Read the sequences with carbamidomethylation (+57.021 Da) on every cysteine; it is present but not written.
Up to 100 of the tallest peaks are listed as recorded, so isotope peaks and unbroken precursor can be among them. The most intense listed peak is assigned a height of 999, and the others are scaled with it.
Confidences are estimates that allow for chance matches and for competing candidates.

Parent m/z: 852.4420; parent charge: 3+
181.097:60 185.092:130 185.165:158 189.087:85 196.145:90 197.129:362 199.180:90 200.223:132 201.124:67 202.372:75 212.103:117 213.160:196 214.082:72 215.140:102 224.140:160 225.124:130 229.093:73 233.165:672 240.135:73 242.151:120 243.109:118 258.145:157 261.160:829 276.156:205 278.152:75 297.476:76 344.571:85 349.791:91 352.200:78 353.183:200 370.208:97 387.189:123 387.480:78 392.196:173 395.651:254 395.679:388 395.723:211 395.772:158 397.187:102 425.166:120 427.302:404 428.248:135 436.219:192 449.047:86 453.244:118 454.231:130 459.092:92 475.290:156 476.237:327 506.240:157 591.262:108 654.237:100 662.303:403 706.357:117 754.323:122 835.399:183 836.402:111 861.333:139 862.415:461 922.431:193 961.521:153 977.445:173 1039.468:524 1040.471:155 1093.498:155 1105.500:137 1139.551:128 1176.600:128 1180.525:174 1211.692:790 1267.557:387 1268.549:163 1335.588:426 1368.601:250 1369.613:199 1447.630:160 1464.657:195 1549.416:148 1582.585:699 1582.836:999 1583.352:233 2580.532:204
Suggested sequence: FLITTTNIGIITSSGNSESLNNMK, probability 99%
Formula: C109H183N29O39S; Mass error: +3.6 ppm; Matched intensity: 25%; Precursor neutral mass: 2554.304 Da
Marked peaks: 233.165 [a2], 261.160 [b2], 278.152 [y2], 392.196 [y3], 475.290 [b4], 506.240 [y4], 706.357 [y6], 835.399 [y7], 836.402 [y7+i], 922.431 [y8], 961.521 [b9], 1093.498 [y10], 1139.551 [y22-NH3²⁺], 1180.525 [y11], 1267.557 [y12], 1368.601 [y13], 1369.613 [y13+i], 1464.657 [y14-NH3]

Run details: The sample originates from Schistosoma mansoni. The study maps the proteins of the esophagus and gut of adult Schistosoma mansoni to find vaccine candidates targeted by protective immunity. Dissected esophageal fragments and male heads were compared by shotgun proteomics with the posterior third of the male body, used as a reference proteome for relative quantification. Sample conditions: material: esophageal fragment; time: adult, 45 days after mouse infection. The protein sample was treated with trypsin for digestion.